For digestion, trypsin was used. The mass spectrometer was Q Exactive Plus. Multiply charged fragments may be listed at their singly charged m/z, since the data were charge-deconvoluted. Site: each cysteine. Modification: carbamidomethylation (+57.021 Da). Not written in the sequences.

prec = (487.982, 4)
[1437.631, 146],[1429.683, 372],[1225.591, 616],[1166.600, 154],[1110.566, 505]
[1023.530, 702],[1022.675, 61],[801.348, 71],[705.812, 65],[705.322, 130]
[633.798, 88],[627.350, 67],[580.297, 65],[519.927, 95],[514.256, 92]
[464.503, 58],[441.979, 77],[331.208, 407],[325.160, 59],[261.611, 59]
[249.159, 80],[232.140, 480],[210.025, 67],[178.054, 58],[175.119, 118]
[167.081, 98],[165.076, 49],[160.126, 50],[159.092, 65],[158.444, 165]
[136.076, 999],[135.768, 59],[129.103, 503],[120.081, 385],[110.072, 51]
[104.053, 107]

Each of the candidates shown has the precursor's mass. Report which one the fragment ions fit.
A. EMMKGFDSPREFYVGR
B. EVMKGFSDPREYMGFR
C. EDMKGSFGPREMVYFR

EMMKGFDSPREFYVGR, option A. b and y ions matched to peaks: 8 for A, 1 for B and 1 for C.

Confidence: 99%
Assigned peaks: 104.053 imm. M | 120.081 imm. F | 136.076 imm. Y | 175.119 y1 | 232.140 y2 | 331.208 y3 | 519.927 y13^3 | 1023.530 y8 | 1110.566 y9 | 1225.591 y10 | 1429.683 y12 | 1437.631 b12-H2O